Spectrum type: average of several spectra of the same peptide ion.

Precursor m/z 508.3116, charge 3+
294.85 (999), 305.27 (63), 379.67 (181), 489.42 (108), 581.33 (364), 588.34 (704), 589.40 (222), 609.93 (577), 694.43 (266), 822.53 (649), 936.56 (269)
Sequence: [iTRAQ8plex]-EFIAGLHK[iTRAQ8plex]
Est. probability: 0.99
Mods: an iTRAQ 8-plex tag on the N-terminus and an iTRAQ 8-plex tag on K8 | Formula: C57[13C]14H115N17[15N]2O17 | Monoisotopic mass: 1521.9129 Da | Backbone bonds with an ion: 5 of 7 | Source protein: CBBY-like protein (CBBY, Q94K71) | Protein positions: 152-159 | Species: Arabidopsis thaliana
Marked peaks: y2 2+ at 294.85; y4 2+ at 379.67; b2 at 581.33; y2 at 588.34; y2 iso1 at 589.40; b3 at 694.43; b5 at 822.53

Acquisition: Species of origin: Arabidopsis thaliana. Peptide fragmentation: CID. Fragment masses are of low resolution, good to about 0.5 m/z.